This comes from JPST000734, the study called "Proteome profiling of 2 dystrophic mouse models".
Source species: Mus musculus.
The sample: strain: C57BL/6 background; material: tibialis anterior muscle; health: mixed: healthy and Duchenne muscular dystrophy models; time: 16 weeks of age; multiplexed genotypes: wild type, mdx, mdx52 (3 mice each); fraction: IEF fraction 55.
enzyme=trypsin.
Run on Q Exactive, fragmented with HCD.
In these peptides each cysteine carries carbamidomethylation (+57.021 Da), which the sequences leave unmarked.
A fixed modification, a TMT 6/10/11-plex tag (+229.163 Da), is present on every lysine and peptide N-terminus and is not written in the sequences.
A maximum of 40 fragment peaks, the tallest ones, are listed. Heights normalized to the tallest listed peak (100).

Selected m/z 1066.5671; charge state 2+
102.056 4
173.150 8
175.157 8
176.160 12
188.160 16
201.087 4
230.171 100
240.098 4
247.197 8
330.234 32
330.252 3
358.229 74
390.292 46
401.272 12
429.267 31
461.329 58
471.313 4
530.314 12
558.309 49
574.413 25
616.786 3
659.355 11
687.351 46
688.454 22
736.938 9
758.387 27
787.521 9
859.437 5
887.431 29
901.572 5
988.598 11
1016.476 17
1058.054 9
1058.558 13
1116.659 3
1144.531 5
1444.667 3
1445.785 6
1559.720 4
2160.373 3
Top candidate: QREDQ[Deamidated]EQLQEEIK (confidence 0.35)
Measured neutral mass: 2131.120 Da
Fragment ions:
mz,ion
102.06,immonium E
230.17,cleaved tag
330.23,a1
358.23,b1
758.39,b4
859.44,a5
887.43,b5
988.60,y6
1016.48,b6
1058.05,precursor-NH3^2
1058.56,precursor-NH3^2 isotope
1116.66,y7
1144.53,b7